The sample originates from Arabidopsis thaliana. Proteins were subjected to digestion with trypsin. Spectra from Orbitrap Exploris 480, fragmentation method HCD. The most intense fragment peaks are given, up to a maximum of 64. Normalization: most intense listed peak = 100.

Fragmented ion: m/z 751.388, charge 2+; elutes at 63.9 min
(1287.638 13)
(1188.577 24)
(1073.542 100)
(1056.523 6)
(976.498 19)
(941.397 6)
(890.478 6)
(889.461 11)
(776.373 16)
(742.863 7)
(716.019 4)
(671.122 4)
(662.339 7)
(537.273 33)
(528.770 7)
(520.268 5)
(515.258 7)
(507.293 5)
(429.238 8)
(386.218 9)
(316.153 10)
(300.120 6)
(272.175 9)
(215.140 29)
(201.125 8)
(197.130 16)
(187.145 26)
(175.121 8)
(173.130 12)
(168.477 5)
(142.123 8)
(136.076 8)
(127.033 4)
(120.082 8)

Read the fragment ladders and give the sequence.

Taking the precursor at m/z 751.388 with its charge of 2+, we get a neutral mass of 1500.761 Da.

y series, C-terminal residue first, counted from water plus a proton (19.018):
y1 175.121: +156.103 = R
y2 272.175: +97.054 = P
y3 386.218: +114.043 = N
y4 515.258: +129.040 = E
y5 662.339: +147.081 = F
y6 776.373: +114.034 = N
y7 889.461: +113.088 = L/I
y8 976.498: +87.037 = S
y9 1073.542: +97.044 = P
y10 1188.577: +115.035 = D
y11 1287.638: +99.061 = V
MH+ exceeds the last y ion by 214.13, corresponding to a gap (could be L/I + T, in either order)

b series (read from the N-terminus; start 1.007, a proton):
b2 215.140: +214.133 = a gap (could be L/I + T, in either order)
b4 429.238: +214.098 = a gap (could be D + V, in either order)

Together the steps give [214.133 Da]VDPSLNFENPR, with each open stretch written as its mass. Read L as L or I.

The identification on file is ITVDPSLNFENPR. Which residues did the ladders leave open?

The gap of 214.133 is IT, calculated 214.132.
Peptide mass: 1500.757 Da (calculated).

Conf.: 0.99
Annotation: 120.082 (Imm-F) | 173.130 (TV-28 internal) | 175.121 (y1) | 187.145 (a2) | 197.130 (b2-18) | 201.125 (TV internal) | 215.140 (b2) | 272.175 (y2) | 300.120 (DPS internal) | 316.153 (TVD internal) | 386.218 (y3) | 429.238 (b4) | 515.258 (y4) | 528.770 (y9-17(2+)) | 537.273 (y9(2+)) | 662.339 (y5) | 776.373 (y6) | 889.461 (y7) | 976.498 (y8) | 1056.523 (y9-17) | 1073.542 (y9) | 1188.577 (y10) | 1287.638 (y11)